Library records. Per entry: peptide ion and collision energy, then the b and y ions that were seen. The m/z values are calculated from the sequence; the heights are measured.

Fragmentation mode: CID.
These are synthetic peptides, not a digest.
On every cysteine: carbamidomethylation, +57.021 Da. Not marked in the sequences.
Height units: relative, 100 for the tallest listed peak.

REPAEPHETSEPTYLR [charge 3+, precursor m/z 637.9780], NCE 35
192.106 1 b3++
226.137 1 y3++
286.151 2 b2
288.203 1 y2
292.145 1 b5++
325.187 1 y5++
340.672 1 b6++
383.204 1 b3
409.201 22 b7++
433.224 1 y7++
451.266 1 y3
454.241 5 b4
473.723 27 b8++
483.748 1 y8++
524.246 11 b9++
548.269 1 y9++
552.314 2 y4
567.762 4 b10++
583.283 95 b5
616.799 7 y10++
632.284 1 b11++
649.367 28 y5
665.325 100 y11++
680.336 7 b6
729.847 1 y12++
731.334 1 b13++
765.365 1 y13++
778.409 7 y6
812.866 1 b14++
813.892 3 y14++
817.395 5 b7
865.441 15 y7
869.408 4 b15++
878.413 1 y15++
946.438 1 b8
966.489 25 y8
1047.485 1 b9
1095.532 19 y9
1134.517 1 b10
1232.591 1 y10
1263.560 1 b11
1329.643 1 y11
1458.686 1 y12
1624.724 1 b14

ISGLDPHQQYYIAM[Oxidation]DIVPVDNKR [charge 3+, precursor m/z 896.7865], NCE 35
258.145 1 b3
303.214 1 y2
316.180 1 y5++
360.687 1 b7++
364.706 6 y6++
371.229 1 b4
414.240 3 y7++
417.257 9 y3
486.256 15 b5
528.296 3 y9++
532.284 4 y4
570.278 2 b10++
583.309 2 b6
601.814 3 y10++
631.352 3 y5
637.332 8 y11++
651.809 5 b11++
693.874 4 y12++
708.351 4 b12++
720.367 5 b7
728.405 80 y6
743.870 5 b13++
775.406 6 y13++
817.388 7 b14++
827.473 31 y7
848.426 7 b8
856.937 8 y14++
920.967 3 y15++
931.443 14 b16++
940.557 8 y8
976.485 5 b9
980.977 16 b17++
984.996 3 y16++
1029.504 2 b18++
1053.526 4 y17++
1055.584 10 y9
1079.038 2 b19++
1102.052 100 y18++
1136.551 5 b20++
1139.548 5 b10
1159.565 12 y19++
1193.573 1 b21++
1202.620 7 y10
1216.107 3 y20++
1244.618 5 y21++
1257.620 3 b22++
1273.657 5 y11
1288.134 1 y22++
1302.611 8 b11
1386.741 1 y12
1415.695 8 b12
1486.733 12 b13
1549.804 1 y13
1633.768 1 b14
1712.868 1 y14
1748.795 1 b15
1840.926 1 y15
1861.879 2 b16
1960.947 1 b17

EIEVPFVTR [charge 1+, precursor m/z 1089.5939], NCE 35
372.177 1 b3
375.235 1 y3
471.245 1 b4
522.303 1 y4
568.298 1 b5
619.356 17 y5
715.366 3 b6
718.425 100 y6
814.435 2 b7
847.467 3 y7
915.482 1 b8
960.551 40 y8